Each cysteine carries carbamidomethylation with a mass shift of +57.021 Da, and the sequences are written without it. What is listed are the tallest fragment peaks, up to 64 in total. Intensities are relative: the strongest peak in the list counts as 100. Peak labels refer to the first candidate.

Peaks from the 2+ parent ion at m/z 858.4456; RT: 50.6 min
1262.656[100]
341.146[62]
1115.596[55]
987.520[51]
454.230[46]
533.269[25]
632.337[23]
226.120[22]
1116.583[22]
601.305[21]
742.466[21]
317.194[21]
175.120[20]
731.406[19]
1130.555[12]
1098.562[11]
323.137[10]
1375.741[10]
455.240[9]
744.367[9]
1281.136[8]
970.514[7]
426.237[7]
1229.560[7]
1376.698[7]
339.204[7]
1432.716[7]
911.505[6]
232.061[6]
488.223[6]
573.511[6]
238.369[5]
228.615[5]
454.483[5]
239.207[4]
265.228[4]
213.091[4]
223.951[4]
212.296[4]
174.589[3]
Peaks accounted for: 175.12 -> y(1) +R, 317.19 -> y(3) +AA, 533.27 -> y(5) +TD, 632.34 -> y(6) +V, 731.41 -> y(7) +V, 987.52 -> y(10) +QGA, 1115.60 -> y(11) +Q, 1262.66 -> y(12) +F, 1375.74 -> y(13) +I, 213.09 -> b(2) +DP, 341.15 -> b(3) +Q, 454.23 -> b(4) +I, 601.31 -> b(5) +F, 970.51 -> y(10)-NH3, 1098.56 -> y(11)-NH3, 323.14 -> b(3)-H2O, 426.24 -> a(4), 226.12 -> internal PQ, 339.20 -> internal PQI
Shortlist:
1. DPQIFQQGAVVTDAAR (99%)
Elemental formula: C74H118N22O25 | Calculated mass: 1714.8638 Da | Precursor error: +7.5 ppm | Matched intensity: 76% | From protein: Glutathione hydrolase 7 (GGT7, Q9UJ14) | Residues: 133-148 | Organism: Homo sapiens

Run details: The sample was obtained from Homo sapiens. The fragments were produced by HCD.